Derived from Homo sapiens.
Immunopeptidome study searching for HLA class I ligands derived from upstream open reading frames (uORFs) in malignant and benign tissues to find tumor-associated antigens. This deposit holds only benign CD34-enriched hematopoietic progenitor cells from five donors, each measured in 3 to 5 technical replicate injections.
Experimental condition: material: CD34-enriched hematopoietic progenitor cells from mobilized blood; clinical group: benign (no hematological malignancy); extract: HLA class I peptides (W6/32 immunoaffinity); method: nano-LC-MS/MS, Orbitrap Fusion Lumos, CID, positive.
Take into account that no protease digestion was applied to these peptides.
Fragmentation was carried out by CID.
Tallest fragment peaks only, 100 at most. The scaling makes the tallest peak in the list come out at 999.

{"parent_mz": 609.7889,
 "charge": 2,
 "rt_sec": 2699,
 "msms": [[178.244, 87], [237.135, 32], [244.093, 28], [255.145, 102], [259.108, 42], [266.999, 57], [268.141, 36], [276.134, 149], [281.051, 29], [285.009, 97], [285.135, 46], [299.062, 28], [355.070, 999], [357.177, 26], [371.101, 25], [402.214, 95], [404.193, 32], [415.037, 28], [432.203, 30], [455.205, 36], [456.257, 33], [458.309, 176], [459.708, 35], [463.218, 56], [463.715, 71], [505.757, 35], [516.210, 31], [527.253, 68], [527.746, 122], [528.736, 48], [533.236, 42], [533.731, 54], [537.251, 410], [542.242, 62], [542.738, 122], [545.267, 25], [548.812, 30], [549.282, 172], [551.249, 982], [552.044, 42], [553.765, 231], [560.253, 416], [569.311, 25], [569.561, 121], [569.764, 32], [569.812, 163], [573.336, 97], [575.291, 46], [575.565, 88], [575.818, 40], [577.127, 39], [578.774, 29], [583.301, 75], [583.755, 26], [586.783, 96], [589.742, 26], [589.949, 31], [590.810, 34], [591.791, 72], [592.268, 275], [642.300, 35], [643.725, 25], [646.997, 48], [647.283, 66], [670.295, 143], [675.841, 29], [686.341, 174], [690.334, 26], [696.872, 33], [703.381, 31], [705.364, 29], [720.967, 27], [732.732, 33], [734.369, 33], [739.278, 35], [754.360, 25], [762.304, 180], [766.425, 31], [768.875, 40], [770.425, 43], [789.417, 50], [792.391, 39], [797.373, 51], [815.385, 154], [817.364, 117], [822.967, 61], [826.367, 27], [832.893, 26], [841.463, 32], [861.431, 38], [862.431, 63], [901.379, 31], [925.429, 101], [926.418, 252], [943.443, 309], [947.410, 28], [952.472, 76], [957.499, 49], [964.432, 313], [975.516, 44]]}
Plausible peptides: {"FQQEHFFHV": "99%"}
Modified residues: none
Error: +1.2 ppm
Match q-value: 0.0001
Taxon: Homo sapiens
Order taken from the database: F1-Q2
Fragment matches: b8^2 551.249; b7 964.432; y7 943.443; y7-17 926.418; y5 686.341; y4 549.282; y6 815.385; b2 276.134; b5 670.295; b8-17^2 542.738; y8-17^2 527.746; b6 817.364; y2 255.145; y7-18 925.429; y3 402.214; y7-17^2 463.715; y8-18^2 527.253; b8-18^2 542.242; y7-18^2 463.218; y6-18 797.373; b4 533.236; b2-17 259.108; a5 642.300; y2-18 237.135; b3 404.193; b4-17 516.210; internal-HFF 432.203; b7-17 947.410